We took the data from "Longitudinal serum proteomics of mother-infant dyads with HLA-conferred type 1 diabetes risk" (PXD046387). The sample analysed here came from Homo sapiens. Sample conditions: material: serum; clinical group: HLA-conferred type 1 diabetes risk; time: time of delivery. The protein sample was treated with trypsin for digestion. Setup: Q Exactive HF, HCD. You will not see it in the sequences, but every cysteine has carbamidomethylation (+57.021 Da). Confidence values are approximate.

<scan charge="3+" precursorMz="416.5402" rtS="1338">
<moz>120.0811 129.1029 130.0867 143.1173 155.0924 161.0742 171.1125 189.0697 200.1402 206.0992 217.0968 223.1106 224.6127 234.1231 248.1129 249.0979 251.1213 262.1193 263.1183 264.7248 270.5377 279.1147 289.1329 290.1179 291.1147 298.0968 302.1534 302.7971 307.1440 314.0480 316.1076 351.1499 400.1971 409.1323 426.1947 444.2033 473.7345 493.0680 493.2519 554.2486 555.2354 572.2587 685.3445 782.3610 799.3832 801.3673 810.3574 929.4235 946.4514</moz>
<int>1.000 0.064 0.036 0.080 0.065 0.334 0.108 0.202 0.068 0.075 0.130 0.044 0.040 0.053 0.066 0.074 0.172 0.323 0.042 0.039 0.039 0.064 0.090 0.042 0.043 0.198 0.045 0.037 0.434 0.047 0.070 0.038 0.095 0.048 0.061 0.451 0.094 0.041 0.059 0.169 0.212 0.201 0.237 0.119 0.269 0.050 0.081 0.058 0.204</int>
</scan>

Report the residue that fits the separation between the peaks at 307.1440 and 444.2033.
Gap: 137.0593 | Match: histidine (H) | Residue mass: 137.0589

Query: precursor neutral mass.
Neutral mass = 3 × (m/z − 1.00728) = 1246.599 Da.

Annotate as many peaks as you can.
307.14 = y2; 444.20 = y3; 572.26 = y4; 685.34 = y5; 799.38 = y6; 400.20 = y6^2; 946.45 = y7; 473.73 = y7^2; 171.11 = b2; 302.15 = b3; 129.10 = y1-18; 130.09 = y1-17; 289.13 = y2-18; 290.12 = y2-17; 426.19 = y3-18; 554.25 = y4-18; 555.24 = y4-17; 782.36 = y6-17; 929.42 = y7-17; 143.12 = a2; 161.07 = internal-GM-28; 189.07 = internal-GM; 234.12 = internal-FN-28; 251.12 = internal-MF-28; 262.12 = internal-FN; 279.11 = internal-MF; 298.10 = internal-HC; 493.25 = internal-NIQH; 120.08 = imm. F

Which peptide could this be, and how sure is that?
LGMFNIQHCK
Match probability: 0.99
Alternative assignments: none close

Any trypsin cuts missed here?
Missed sites: 0.

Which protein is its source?
Alpha-1-antitrypsin (SERPINA1, P01009), residues 248 to 257.